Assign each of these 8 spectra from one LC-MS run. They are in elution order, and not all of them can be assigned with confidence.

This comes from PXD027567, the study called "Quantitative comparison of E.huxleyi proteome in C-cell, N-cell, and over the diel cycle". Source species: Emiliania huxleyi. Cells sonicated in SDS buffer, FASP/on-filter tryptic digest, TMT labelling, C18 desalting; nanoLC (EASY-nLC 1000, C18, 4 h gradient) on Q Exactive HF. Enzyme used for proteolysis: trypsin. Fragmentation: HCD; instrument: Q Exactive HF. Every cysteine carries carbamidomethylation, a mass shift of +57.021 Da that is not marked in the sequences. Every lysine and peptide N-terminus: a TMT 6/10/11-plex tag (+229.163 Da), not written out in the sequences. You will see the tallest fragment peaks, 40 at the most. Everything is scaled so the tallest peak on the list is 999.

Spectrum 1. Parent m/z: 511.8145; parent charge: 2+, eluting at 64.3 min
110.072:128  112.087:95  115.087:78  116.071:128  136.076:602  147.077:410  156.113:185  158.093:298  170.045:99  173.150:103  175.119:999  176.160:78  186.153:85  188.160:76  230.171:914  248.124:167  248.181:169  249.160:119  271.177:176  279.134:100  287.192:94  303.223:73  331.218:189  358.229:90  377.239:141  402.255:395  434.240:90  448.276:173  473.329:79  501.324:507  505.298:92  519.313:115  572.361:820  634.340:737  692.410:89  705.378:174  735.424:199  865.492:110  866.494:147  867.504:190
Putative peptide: LSAAYLR, probability 55% or anything else, probability 45%
Neutral mass: 1021.614 Da
Annotated peaks: 175.119 -> y1, 230.171 -> intact tag, 572.361 -> b4, 136.076 -> Y immonium, 501.324 -> b3, 158.093 -> y1-NH3, 735.424 -> b5, 271.177 -> y2-NH3, 112.087 -> R-NH3 immonium, 434.240 -> y3-NH3, 473.329 -> a3

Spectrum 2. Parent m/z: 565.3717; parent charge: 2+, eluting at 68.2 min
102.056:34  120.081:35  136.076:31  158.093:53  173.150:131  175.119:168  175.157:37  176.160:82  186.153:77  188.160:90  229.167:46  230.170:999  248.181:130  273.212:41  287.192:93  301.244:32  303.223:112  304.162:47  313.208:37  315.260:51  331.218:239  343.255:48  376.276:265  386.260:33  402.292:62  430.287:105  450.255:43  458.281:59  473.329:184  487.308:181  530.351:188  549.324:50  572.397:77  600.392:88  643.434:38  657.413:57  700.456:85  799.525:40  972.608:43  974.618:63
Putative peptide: TVGAPVK, probability 70% or TVGAVPK, probability 10% or anything else, probability 20%
Neutral mass: 1128.729 Da
Annotated peaks for the leading candidate: 230.170 -> intact tag, 376.276 -> y1, 331.218 -> b1, 487.308 -> b3, 303.223 -> a1, 430.287 -> b2, 700.456 -> y5, 572.397 -> y3, 402.292 -> a2, 799.525 -> y6, 643.434 -> y4

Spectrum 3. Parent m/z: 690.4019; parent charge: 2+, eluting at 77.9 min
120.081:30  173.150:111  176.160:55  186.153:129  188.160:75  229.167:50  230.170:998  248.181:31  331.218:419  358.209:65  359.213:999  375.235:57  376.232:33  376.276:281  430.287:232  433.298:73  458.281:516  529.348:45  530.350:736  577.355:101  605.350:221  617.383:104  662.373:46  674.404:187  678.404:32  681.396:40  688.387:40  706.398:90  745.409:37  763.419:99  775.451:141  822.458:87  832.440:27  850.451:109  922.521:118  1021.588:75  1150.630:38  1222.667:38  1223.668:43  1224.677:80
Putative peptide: unidentified
Neutral mass: 1378.789 Da

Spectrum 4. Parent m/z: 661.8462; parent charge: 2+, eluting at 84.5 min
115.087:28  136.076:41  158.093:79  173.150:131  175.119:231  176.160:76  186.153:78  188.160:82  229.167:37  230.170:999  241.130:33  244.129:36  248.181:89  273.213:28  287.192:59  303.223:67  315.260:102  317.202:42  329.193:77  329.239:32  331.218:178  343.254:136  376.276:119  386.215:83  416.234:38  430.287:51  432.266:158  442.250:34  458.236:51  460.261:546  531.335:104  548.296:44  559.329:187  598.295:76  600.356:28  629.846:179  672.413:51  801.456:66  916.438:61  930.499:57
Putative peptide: ISELEEAM(ox)R, probability 95%
Precursor mass error: +2.1 ppm
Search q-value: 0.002
Neutral mass: 1321.678 Da
Annotated peaks: 230.170 -> intact tag, 175.119 -> y1, 559.329 -> b3, 629.846 -> prec-CH4SO++, 343.254 -> b1, 531.335 -> a3, 315.260 -> a1, 158.093 -> y1-NH3, 329.193 -> y3-CH4SO, 801.456 -> b5, 916.438 -> y8-CH4SO, 930.499 -> b6, 430.287 -> b2, 672.413 -> b4, 458.236 -> y4-CH4SO

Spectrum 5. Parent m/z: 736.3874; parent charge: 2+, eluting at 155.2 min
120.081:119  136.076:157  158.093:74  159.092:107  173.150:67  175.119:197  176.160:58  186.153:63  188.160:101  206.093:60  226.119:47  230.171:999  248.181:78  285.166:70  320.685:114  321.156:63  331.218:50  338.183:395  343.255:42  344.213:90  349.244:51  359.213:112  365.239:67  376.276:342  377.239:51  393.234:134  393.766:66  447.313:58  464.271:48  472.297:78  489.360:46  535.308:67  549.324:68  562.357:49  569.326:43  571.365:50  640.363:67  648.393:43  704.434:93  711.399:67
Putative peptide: YVGLELDDYR, probability 75% or anything else, probability 25%
Neutral mass: 1470.760 Da
Annotated peaks: 230.171 -> intact tag, 338.183 -> y2, 175.119 -> y1, 136.076 -> Y immonium, 393.234 -> b1, 158.093 -> y1-NH3, 549.324 -> b3, 365.239 -> a1, 321.156 -> y2-NH3

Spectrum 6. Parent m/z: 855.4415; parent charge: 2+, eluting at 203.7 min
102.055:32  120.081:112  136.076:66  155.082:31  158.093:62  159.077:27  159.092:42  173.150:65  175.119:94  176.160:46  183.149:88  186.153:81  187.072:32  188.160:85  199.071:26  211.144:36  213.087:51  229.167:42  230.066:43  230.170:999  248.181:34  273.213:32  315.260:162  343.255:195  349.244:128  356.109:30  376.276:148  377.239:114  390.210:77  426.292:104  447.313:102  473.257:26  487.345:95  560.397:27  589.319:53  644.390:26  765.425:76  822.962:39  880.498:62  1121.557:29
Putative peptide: FPDFNELVEGASR, probability 65% or anything else, probability 35%
Neutral mass: 1708.868 Da
Annotated peaks: 230.170 -> intact tag, 349.244 -> a1, 377.239 -> b1, 120.081 -> F immonium, 175.119 -> y1, 390.210 -> y4, 158.093 -> y1-NH3, 589.319 -> b3, 102.055 -> E immonium, 1121.557 -> y10

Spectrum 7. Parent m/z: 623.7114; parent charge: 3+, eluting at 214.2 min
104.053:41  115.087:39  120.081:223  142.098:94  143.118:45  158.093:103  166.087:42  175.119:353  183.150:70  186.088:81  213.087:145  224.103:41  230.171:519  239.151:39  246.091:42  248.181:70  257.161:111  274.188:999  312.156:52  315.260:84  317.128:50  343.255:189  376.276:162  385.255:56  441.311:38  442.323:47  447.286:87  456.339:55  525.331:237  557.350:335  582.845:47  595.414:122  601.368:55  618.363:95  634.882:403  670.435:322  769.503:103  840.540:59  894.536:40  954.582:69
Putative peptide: ILRPISFPDVLDVR, probability 85% or anything else, probability 15%
Precursor mass error: +2.0 ppm
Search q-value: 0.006
Neutral mass: 1868.112 Da
Annotated peaks: 274.188 -> y2, 230.171 -> intact tag, 634.882 -> b9++, 175.119 -> y1, 120.081 -> F immonium, 343.255 -> b1, 213.087 -> internal PD, 595.414 -> b3-NH3, 257.161 -> y2-NH3, 158.093 -> y1-NH3, 315.260 -> a1, 456.339 -> b2, 601.368 -> y5, 312.156 -> internal PDV

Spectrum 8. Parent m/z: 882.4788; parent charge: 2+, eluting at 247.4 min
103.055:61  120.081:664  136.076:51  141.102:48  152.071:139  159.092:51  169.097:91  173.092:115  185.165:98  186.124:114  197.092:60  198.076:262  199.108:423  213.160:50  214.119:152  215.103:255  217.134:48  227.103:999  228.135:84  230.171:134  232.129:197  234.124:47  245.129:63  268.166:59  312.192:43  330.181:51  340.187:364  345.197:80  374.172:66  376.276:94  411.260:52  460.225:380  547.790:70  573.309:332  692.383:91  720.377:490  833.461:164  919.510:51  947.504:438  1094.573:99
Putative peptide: DDLFLNFPELVNV, probability 95%
Precursor mass error: +4.9 ppm
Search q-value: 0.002
Neutral mass: 1762.943 Da
Annotated peaks: 227.103 -> internal PE, 120.081 -> F immonium, 720.377 -> b4, 947.504 -> b6, 199.108 -> internal PE-CO, 460.225 -> b2, 340.187 -> internal PEL, 573.309 -> b3, 215.103 -> y2-NH3, 232.129 -> y2, 833.461 -> b5, 214.119 -> y2-H2O, 230.171 -> intact tag, 1094.573 -> b7, 185.165 -> internal LV-CO, 692.383 -> a4, 228.135 -> internal LN, 345.197 -> b1, 374.172 -> internal FPE, 245.129 -> internal FP, 919.510 -> a6, 213.160 -> internal LV, 217.134 -> internal FP-CO